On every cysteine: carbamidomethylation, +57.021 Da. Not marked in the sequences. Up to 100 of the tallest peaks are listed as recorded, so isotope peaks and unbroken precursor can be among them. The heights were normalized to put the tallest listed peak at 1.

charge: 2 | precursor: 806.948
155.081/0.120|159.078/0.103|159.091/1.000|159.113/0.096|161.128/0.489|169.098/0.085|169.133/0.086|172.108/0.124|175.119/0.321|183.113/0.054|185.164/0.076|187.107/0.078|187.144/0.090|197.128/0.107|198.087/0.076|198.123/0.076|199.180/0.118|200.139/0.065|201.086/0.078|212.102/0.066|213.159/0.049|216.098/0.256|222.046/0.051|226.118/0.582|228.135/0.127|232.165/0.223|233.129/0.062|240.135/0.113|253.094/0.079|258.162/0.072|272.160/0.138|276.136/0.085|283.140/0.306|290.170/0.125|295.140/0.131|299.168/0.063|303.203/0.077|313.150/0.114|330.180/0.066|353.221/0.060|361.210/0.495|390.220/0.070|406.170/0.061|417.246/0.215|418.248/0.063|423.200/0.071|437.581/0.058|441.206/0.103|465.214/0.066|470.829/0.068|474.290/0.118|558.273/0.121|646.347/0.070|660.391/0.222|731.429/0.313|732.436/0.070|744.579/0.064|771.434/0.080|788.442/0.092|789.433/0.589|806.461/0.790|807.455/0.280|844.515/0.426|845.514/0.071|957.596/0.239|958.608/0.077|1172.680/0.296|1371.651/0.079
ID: SAGPQSQLLASVIAE[+14.0157]K
Confidence in the match: 0.55
Could also be: SAGPQSQLLASVIAEK[+14.0157], probability 0.30
These differ only in where the modification sits.
Protein: Beta-adducin (Add2, Q9QYB8)
Location: 512-527
Species: Mus musculus
Precursor neutral mass: 1611.881 Da
Annotation under the best match: b2 (159.078), b3-H2O (198.087), b3 (216.098), internal AGP (226.118), y2-H2O (272.160), internal GPQ (283.140), y2 (290.170), b4-H2O (295.140), b4 (313.150), y3 (361.210), b5-H2O (423.200), b5 (441.206), y4 (474.290), y6 (660.391), y7 (731.429), y7 M+1 (732.436), y8 (844.515), y8 M+1 (845.514), y9 (957.596), y9 M+1 (958.608), y11 (1172.680)

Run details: Species sampled: Mus musculus. Proteins were subjected to digestion with trypsin. Instrument = Q Exactive; fragmentation = HCD.